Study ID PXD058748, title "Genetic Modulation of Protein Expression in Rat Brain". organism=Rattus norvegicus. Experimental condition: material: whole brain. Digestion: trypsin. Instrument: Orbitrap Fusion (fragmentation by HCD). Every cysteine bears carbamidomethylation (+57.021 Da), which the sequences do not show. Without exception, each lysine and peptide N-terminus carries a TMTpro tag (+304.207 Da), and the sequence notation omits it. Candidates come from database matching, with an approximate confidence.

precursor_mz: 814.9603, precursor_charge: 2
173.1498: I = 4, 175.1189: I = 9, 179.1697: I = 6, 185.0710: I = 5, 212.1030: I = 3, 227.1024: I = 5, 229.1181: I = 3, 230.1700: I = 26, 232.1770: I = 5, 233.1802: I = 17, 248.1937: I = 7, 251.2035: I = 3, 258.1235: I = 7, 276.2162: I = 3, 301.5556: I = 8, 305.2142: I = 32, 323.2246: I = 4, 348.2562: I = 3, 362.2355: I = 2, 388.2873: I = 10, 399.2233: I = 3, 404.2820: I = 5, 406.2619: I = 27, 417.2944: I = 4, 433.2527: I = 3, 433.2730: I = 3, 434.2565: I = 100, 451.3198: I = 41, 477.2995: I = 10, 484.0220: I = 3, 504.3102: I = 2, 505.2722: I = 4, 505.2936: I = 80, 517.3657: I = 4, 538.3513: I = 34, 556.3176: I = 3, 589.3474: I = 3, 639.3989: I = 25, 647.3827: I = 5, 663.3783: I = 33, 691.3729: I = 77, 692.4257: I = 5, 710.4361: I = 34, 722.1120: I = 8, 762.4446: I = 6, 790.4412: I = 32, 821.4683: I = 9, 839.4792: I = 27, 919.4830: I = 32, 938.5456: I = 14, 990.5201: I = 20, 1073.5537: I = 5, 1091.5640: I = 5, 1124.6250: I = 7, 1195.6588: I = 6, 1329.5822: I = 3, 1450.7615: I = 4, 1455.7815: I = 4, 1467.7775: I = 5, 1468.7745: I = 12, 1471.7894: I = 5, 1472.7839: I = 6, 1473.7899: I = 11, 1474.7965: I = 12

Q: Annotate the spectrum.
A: 451.32 = y1, 538.35 = y2, 639.40 = y3, 710.44 = y4, 839.48 = y5, 938.55 = y6, 1124.63 = y7, 1195.66 = y8, 434.26 = b1, 505.29 = b2, 691.37 = b3, 790.44 = b4, 919.48 = b5, 990.52 = b6, 1091.56 = b7, 692.43 = y4-H2O, 821.47 = y5-H2O, 1073.55 = b7-H2O, 406.26 = a1, 477.30 = a2, 663.38 = a3, 762.44 = a4, 229.12 = int VE, 258.12 = int AW, 305.21 = intact tag

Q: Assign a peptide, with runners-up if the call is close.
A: EAWVEATSK (99%)

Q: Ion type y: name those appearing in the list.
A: y1, y2, y3, y4, y5, y6, y7 and y8.